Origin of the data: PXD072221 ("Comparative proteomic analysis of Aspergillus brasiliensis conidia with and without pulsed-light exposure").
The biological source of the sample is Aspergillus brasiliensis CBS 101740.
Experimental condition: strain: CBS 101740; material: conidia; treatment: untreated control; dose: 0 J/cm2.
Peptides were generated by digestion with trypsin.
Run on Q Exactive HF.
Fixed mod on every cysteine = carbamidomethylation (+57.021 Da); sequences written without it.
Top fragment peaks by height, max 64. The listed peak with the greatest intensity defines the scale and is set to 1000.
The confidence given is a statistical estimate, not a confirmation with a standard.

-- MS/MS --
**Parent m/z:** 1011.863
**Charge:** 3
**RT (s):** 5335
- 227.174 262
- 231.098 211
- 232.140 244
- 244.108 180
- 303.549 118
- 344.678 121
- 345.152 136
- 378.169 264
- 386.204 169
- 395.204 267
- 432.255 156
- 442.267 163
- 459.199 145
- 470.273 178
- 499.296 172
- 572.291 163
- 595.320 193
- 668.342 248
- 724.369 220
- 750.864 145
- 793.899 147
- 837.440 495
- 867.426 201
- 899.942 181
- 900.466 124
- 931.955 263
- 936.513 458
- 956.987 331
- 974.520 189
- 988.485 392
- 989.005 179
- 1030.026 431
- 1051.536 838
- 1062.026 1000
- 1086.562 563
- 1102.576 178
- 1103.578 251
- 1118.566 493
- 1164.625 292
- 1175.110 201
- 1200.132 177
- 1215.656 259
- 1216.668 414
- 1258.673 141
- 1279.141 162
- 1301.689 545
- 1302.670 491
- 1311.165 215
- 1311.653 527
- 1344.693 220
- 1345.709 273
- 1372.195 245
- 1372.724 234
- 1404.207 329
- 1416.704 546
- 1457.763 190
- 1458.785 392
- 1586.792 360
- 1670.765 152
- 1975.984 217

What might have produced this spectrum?
1) LIWGTNLLFLEM(ox)GIDHIDVLESLYGR - 99%

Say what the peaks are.
y(18)(2+) (1062.03); y(9) (1051.54); y(19)-64(2+) (1086.56); y(12) (1416.70); y(11) (1301.69); y(7) (837.44); y(19)(2+) (1118.57); y(23)-17(2+) (1302.67); y(8) (936.51); y(18)-64(2+) (1030.03); y(17)(2+) (988.49); y(14) (1586.79); y(24)(2+) (1404.21); y(10) (1164.63); y(3) (395.20); y(16)(2+) (931.96); b(2) (227.17); b(6)-17 (668.34); y(2) (232.14); y(6) (724.37); y(17) (1975.98); y(23)(2+) (1311.17); y(20)(2+) (1175.11); y(15)(2+) (867.43); y(5) (595.32); int WG (244.11); b(4) (470.27); int GTNL (386.20); int TNLL (442.27); y(14)(2+) (793.90); int WGTN (459.20)

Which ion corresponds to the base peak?
m/z 1062.026 is identified as y(18)(2+), representing the last 18 residues (FLEMGIDHIDVLESLYGR), charge 2+.

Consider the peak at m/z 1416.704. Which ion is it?
The identity of the m/z 1416.704 peak is y(12): the last 12 residues (DHIDVLESLYGR), charge 1+.

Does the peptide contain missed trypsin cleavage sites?
No missed sites.